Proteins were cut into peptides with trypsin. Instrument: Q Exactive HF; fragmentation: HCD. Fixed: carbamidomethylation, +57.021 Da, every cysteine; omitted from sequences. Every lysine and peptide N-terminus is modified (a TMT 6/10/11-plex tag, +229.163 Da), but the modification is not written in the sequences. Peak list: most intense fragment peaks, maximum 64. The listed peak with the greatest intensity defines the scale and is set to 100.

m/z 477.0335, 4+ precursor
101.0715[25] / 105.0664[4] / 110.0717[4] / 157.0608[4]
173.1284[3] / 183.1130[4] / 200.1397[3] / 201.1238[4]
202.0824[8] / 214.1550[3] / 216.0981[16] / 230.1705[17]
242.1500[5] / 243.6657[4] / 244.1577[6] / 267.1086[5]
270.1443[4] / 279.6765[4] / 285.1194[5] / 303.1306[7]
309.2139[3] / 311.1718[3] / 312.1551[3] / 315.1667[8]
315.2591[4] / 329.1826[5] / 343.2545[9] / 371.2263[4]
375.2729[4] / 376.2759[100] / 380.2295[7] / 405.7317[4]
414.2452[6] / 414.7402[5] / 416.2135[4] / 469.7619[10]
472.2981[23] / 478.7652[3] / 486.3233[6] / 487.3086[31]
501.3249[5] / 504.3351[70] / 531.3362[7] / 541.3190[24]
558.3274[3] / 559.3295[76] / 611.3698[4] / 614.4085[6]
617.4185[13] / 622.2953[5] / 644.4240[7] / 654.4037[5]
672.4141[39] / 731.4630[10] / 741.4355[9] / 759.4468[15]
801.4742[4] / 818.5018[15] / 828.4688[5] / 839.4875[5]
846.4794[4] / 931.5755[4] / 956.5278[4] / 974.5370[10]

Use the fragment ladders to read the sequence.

Precursor m/z = 477.0335, charge = 4+, neutral mass = 1904.105 Da.

Take water plus a proton (19.018) as the start and read the y series from the C-terminus:
y1 376.2759: +357.2581 = K(+229.16)
y2 504.3351: +128.0592 = Q
y3 617.4185: +113.0834 = L/I
y4 731.4630: +114.0445 = N
y5 818.5018: +87.0388 = S
y6 931.5755: +113.0737 = L/I
The last y ion falls 973.54 short of MH+, which corresponds to an unread stretch

b fragments, read from the N-terminus, starting with one proton (1.007):
b1 343.2545: +342.2472 = L/I with the terminal +229.16
b2 472.2981: +129.0436 = E
b3 559.3295: +87.0314 = S
b4 672.4141: +113.0846 = L/I
b5 759.4468: +87.0327 = S
b6 846.4794: +87.0326 = S
b7 974.5370: +128.0576 = Q

Match: IESLSSQLSNLQK, calculated mass 1904.098 Da. The ladders do not distinguish L from I.

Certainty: high, 99%
Assignments:
| m/z | ion |
|---|---|
| 101.0715 | immonium Q |
| 173.1284 | int(SL-CO) |
| 183.1130 | int(SL-H2O) |
| 201.1238 | int(SL) |
| 202.0824 | int(SN) |
| 214.1550 | int(QL-CO) |
| 216.0981 | int(SQ) |
| 230.1705 | whole tag |
| 242.1500 | int(QL) |
| 244.1577 | y2-NH3++ |
| 285.1194 | int(SSQ-H2O) |
| 303.1306 | int(SSQ) |
| 309.2139 | y3++ |
| 311.1718 | int(SQL-H2O) |
| 315.1667 | int(LSN) |
| 315.2591 | a1+ |
| 329.1826 | int(SQL) |
| 343.2545 | b1+ |
| 376.2759 | y1+ |
| 416.2135 | int(LSSQ) |
| 472.2981 | b2+ |
| 486.3233 | y2-H2O+ |
| 487.3086 | y2-NH3+ |
| 504.3351 | y2+ |
| 531.3362 | a3+ |
| 541.3190 | b3-H2O+ |
| 559.3295 | b3+ |
| 617.4185 | y3+ |
| 654.4037 | b4-H2O+ |
| 672.4141 | b4+ |
| 731.4630 | y4+ |
| 741.4355 | b5-H2O+ |
| 759.4468 | b5+ |
| 801.4742 | y5-NH3+ |
| 818.5018 | y5+ |
| 828.4688 | b6-H2O+ |
| 846.4794 | b6+ |
| 931.5755 | y6+ |
| 956.5278 | b7-H2O+ |
| 974.5370 | b7+ |